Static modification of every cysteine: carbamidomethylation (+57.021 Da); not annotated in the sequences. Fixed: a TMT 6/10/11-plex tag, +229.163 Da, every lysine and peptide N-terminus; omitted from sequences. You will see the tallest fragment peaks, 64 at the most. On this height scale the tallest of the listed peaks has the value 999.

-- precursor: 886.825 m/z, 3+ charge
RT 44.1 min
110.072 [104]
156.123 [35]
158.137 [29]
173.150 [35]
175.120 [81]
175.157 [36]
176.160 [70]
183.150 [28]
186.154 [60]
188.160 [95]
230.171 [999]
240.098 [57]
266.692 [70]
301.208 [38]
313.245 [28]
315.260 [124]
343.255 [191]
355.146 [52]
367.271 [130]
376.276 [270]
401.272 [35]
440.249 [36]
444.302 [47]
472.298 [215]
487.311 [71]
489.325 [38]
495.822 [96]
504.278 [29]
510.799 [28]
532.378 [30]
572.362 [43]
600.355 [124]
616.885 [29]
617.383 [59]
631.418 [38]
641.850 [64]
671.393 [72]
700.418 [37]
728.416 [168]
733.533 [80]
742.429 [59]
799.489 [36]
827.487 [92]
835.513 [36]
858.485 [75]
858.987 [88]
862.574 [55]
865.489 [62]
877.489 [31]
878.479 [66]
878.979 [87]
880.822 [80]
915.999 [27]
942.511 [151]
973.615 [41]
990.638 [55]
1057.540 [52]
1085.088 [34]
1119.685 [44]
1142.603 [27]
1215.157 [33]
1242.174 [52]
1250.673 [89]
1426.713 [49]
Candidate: unidentified
Measured neutral mass: 2657.453 Da

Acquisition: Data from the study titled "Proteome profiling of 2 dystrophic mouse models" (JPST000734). Taxon: Mus musculus. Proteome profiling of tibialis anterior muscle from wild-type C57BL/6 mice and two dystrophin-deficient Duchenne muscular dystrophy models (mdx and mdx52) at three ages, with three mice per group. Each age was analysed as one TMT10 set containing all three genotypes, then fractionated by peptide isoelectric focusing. Sample conditions: strain: C57BL/6 background; material: tibialis anterior muscle; health: mixed: healthy and Duchenne muscular dystrophy models; time: 16 weeks of age; multiplexed genotypes: wild type, mdx, mdx52 (3 mice each); fraction: IEF fraction 34. Protease: trypsin. Acquisition details: instrument Q Exactive, fragmentation HCD.